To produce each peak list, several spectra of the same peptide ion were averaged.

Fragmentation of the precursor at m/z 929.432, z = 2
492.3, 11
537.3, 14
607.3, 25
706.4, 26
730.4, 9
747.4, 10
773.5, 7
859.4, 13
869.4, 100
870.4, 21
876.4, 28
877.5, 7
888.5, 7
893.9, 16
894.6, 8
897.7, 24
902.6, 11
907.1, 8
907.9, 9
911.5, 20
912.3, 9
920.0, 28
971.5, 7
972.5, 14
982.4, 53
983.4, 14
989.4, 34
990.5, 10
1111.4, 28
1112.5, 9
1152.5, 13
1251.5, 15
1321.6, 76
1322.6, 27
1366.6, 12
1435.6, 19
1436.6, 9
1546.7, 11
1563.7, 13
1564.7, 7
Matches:
  FM(ox)QNPLEIYVDDETK (99%)
PTMs: oxidation on M2 | Calculated monoisotopic mass: 1856.8502 Da | Bond coverage: 9 of 14 | Residues the ladder does not order: F1-M2, P5-L6, D12-K15
Fragment annotation: 869.4 y7 | 1321.6 y11 | 982.4 y8 | 989.4 b8 | 876.4 b7 | 1111.4 y9 | 1322.6 y11 iso1 | 706.4 y6 | 607.3 y5 | 870.4 y7 iso1 | 1435.6 y12 | 1251.5 b10 | 537.3 b4 | 972.5 b8-NH3 | 983.4 y8 iso1 | 859.4 b7-NH3 | 1563.7 y13 | 1152.5 b9 | 1366.6 b11 | 1546.7 y13-NH3 | 747.4 b6 | 990.5 b8 iso1 | 730.4 b6-NH3 | 1112.5 y9 iso1 | 1436.6 y12 iso1 | 877.5 b7 iso1 | 773.5 y13-H2O++ | 971.5 b8-H2O | 1564.7 y13 iso1

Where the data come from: The biological material was derived from Schizosaccharomyces pombe. These are CID spectra. Low-resolution MS/MS; allow 0.5 m/z on fragment masses.